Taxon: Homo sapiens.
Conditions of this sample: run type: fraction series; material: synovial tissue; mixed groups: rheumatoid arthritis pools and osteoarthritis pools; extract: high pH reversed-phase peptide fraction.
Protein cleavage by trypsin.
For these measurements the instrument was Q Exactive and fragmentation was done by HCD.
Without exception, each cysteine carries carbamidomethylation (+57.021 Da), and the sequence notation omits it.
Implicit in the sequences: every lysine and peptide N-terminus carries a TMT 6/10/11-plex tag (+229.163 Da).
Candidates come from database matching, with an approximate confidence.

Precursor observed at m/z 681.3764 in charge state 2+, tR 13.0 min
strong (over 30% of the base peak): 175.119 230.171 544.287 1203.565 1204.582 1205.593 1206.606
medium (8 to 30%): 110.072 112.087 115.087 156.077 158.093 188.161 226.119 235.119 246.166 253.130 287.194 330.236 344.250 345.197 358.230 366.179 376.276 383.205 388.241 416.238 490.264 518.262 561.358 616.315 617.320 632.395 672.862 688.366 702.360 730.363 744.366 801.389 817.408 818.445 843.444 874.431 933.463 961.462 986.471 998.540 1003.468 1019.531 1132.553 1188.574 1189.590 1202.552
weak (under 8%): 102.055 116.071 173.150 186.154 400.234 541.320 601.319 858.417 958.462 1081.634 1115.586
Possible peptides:
#1 GEQGEAGQK (very high)
Formula: C51[13C]8H98N14[15N]2O20 | Calculated monoisotopic mass: 1360.7352 Da | Mass error: +2.2 ppm | Share of listed intensity explained: 29% | Bond coverage: 8 of 8 | Protein match: Collagen alpha-1(II) chain (COL2A1, P02458) | Location: 849-857 | Taxon: Homo sapiens | Residues the ladder does not order: none
What each peak is: imm. E at 102.055; whole tag at 230.171; b1+ at 287.194; y1+ at 376.276; a2+ at 388.241; b2+ at 416.238; b3+ at 544.287; y3+ at 561.358; b4+ at 601.319; y4+ at 632.395; precursor-NH3++ at 672.862; a5+ at 702.360; b5+ at 730.363; b6+ at 801.389; y6+ at 818.445; b7+ at 858.417; b8+ at 986.471
Likely also present: QCVAEGSPQR, 2+, precursor 680.85. Ions: y1+ at 175.119; y3+ at 400.234; b2+ at 518.262; b4+ at 688.366; y7+ at 744.366; b5+ at 817.408; b6+ at 874.431; b7+ at 961.462; y9+ at 1003.468